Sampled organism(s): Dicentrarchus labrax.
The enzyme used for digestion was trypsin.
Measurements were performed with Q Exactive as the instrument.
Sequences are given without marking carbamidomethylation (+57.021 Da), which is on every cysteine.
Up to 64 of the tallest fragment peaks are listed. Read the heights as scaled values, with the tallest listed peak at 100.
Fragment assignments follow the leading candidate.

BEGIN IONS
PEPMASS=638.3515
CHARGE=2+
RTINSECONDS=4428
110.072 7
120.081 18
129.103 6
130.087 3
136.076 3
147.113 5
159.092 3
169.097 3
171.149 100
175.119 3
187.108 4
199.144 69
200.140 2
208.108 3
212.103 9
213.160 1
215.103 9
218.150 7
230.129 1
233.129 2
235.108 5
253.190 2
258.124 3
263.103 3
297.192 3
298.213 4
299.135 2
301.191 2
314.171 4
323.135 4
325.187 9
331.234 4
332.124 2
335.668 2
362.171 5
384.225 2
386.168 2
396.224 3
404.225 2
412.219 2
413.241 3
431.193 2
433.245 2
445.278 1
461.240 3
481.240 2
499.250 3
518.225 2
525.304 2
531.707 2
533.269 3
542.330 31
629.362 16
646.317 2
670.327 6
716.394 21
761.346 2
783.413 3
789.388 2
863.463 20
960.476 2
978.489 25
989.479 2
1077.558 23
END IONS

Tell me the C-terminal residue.
Lysine, K.

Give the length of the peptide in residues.
12 residues long.

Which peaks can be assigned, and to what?
imm F (120.081); y1-18 (129.103); y1-17 (130.087); y1 (147.113); a2 (171.149); internal-VD-28 (187.108); b2 (199.144); y2-18 (200.140); internal-PN (212.103); internal-VD (215.103); y2 (218.150); internal-FS (235.108); internal-DF (263.103); b3 (298.213); internal-SPN (299.135); internal-VVD (314.171); internal-PNI (325.187); y3 (331.234); internal-VDF (362.171); internal-SSPN (386.168); internal-PNIA (396.224); internal-SPNI (412.219); b4 (413.241); y4 (445.278); internal-VVDF (461.240); y9-17(2+) (481.240); y5-17 (525.304); y5 (542.330); y6 (629.362); y7 (716.394); y8 (863.463); y9-18 (960.476); y9 (978.489); y10 (1077.558)

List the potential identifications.
VVVDFSSPNIAK
Estimated probability: 99%

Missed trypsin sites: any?
Count: 0.